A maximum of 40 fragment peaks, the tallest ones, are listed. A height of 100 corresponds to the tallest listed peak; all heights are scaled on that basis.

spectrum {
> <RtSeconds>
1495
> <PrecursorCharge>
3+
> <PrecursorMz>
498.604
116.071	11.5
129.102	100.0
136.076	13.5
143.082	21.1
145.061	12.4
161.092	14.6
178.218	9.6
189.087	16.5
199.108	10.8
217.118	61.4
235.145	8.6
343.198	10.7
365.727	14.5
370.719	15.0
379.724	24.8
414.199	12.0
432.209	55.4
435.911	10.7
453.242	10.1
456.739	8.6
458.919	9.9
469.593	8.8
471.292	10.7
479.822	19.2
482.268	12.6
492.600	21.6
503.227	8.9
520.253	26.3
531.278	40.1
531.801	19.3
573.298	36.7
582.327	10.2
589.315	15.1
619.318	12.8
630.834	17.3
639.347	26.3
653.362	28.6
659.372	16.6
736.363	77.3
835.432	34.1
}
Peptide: STKDVKVYGKGNPT, very high
Modifications: none; Theoretical neutral mass: 1492.7886 Da; Share of listed intensity explained: 69%; Neutral mass: 1492.790 Da
Interpreted peaks:
m/z 136.076: immonium Y
m/z 161.092: a2
m/z 189.087: b2
m/z 199.108: y2-18
m/z 217.118: y2
m/z 343.198: KDV internal
m/z 370.719: b7-18^2+
m/z 379.724: b7^2+
m/z 414.199: b4-18
m/z 432.209: b4
m/z 435.911: y12^3+
m/z 469.593: y13^3+
m/z 471.292: KDVK internal
m/z 482.268: y9^2+
m/z 492.600: precursor-18^3+
m/z 531.278: b5
m/z 531.801: y10^2+
m/z 573.298: y6
m/z 582.327: b11^2+
m/z 589.315: y11^2+
m/z 630.834: b12-17^2+
m/z 639.347: b12^2+
m/z 653.362: y12^2+
m/z 659.372: b6
m/z 736.363: y7
m/z 835.432: y8

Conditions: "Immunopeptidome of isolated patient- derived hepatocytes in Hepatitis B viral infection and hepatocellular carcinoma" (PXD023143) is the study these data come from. Sampled organism(s): Homo sapiens. Sample details: extract: HLA-I bound peptides (immunoprecipitation). Was there a digestion step? No, the peptides were measured without protease treatment. Fragmentation: HCD; instrument: Orbitrap Fusion Lumos.